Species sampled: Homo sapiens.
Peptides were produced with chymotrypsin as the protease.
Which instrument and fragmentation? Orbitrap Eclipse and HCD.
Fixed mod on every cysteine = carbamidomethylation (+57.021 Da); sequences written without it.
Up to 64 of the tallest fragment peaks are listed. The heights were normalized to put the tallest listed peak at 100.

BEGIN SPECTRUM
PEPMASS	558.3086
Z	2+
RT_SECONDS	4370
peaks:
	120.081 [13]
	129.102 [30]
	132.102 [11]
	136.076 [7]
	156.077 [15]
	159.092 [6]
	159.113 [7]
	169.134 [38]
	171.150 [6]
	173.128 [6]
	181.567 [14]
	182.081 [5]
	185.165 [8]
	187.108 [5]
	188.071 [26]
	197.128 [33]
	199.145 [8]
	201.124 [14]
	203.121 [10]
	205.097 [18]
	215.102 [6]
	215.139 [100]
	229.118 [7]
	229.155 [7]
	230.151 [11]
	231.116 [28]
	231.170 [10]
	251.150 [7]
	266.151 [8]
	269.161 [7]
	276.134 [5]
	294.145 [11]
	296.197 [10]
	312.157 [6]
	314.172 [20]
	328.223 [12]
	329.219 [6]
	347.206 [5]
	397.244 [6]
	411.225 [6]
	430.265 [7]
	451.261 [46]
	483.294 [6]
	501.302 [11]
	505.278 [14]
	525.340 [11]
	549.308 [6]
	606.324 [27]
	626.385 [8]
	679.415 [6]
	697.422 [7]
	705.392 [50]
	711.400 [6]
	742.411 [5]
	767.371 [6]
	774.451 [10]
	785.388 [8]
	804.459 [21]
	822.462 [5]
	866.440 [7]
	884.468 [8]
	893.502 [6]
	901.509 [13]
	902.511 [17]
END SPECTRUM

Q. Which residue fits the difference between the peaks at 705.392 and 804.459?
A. Gap: 99.067 | Match: valine (V) | Residue mass: 99.068

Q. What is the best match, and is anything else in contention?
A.
* (ac)-ATPVVTKTAW (confidence 0.99)

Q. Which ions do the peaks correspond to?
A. 205.097 y1, 276.134 y2, 505.278 y4, 606.324 y5, 705.392 y6, 804.459 y7, 901.509 y8, 451.261 y8++, 215.102 b2, 312.157 b3, 411.225 b4, 294.145 b3-H2O, 822.462 b8-H2O, 893.502 b9-H2O, 187.108 a2, 549.308 prec-H2O++, 296.197 int(PVV), 329.219 int(VTK), 397.244 int(TPVV), 430.265 int(VTKT), 525.340 int(PVVTK), 626.385 int(PVVTKT), 159.092 imm W

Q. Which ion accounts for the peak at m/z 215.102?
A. m/z: 215.102 | Ion: b2 | Description: the first 2 residues (AT), charge 1+

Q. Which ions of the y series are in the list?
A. y1, y2, y4, y5, y6, y7 and y8.

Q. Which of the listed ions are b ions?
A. b2, b3 and b4.